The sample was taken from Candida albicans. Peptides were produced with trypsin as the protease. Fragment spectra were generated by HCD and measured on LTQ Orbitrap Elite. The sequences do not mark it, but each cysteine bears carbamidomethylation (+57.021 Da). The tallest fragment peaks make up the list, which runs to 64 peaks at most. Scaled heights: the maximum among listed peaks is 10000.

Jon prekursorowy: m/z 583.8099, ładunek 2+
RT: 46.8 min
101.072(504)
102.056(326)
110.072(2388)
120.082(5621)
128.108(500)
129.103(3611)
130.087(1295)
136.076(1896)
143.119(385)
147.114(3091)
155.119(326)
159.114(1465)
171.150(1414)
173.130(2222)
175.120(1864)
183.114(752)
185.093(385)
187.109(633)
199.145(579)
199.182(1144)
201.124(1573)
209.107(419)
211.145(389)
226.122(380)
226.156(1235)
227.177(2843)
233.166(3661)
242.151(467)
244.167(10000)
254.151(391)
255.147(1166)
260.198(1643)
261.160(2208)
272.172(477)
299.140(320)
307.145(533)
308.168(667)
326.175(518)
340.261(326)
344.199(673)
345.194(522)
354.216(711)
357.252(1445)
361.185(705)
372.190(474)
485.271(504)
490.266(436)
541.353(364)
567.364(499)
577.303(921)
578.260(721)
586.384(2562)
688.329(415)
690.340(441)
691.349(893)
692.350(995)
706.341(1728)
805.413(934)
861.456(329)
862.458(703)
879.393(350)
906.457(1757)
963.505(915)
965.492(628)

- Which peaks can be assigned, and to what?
  120.082 → F immonium
233.166 → a2
129.103 → y1-H2O
147.114 → y1
261.160 → b2
906.457 → b8
706.341 → y6
130.087 → y1-NH3
805.413 → y7
577.303 → y5
344.199 → b3-H2O
101.072 → Q immonium
372.190 → y3-NH3
490.266 → y4
688.329 → y6-H2O
102.056 → E immonium

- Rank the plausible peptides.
  LFTVESTQNK
Match confidence: 99%

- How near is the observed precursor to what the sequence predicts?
  Taking 583.8062 as the calculated m/z, the error equals +6.3 ppm.

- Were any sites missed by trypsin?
  The peptide contains none.